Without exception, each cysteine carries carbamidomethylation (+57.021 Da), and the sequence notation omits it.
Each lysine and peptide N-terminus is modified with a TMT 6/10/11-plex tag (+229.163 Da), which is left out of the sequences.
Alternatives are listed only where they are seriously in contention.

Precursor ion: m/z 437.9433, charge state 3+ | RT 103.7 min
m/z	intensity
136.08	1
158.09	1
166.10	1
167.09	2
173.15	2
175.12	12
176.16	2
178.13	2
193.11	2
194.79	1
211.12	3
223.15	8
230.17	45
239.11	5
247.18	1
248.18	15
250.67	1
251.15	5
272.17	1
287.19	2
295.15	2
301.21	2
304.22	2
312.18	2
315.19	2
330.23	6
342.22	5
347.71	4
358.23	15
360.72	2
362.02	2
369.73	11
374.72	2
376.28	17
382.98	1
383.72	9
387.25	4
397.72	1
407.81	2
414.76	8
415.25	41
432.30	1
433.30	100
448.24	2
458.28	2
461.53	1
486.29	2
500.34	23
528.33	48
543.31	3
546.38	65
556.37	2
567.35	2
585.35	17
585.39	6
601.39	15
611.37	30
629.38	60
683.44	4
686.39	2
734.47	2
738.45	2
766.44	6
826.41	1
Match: QGLTHLGK (confident)
Molecular formula: C53[13C]8H104N14[15N]2O15; Theoretical neutral mass: 1310.8076 Da; Precursor error: +0.3 ppm; Matched intensity: 80%; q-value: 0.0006; Source protein: 26S proteasome non-ATPase regulatory subunit 2 (PSMD2, Q13200); Taxon: Homo sapiens; Specificity: one end was not made by the enzyme; Stretches of unproven order: none
What each peak is: {"433.30": "y_2", "546.38": "y_3", "629.38": "b_4", "528.33": "b_3", "230.17": "intact tag", "415.25": "b_2", "611.37": "b_4-H2O", "500.34": "a_3", "376.28": "y_1", "601.39": "a_4", "358.23": "b_1", "383.72": "b_5++", "223.15": "internal-HL-CO", "330.23": "a_1", "766.44": "b_5", "342.22": "y_4++", "239.11": "internal-TH", "251.15": "internal-HL", "387.25": "a_2", "683.44": "y_4", "211.12": "internal-TH-CO", "738.45": "a_5", "374.72": "b_5-H2O++"}

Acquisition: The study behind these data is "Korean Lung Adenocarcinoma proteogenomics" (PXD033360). The sample originates from Homo sapiens. The sample: material: lung tissue; clinical group: never-smoker lung adenocarcinoma without EGFR or ALK alteration; extract: tryptic peptides, high-pH reversed-phase fraction, global proteome; fraction: 15. Proteins were digested with trypsin. Instrument = Q Exactive; fragmentation = HCD.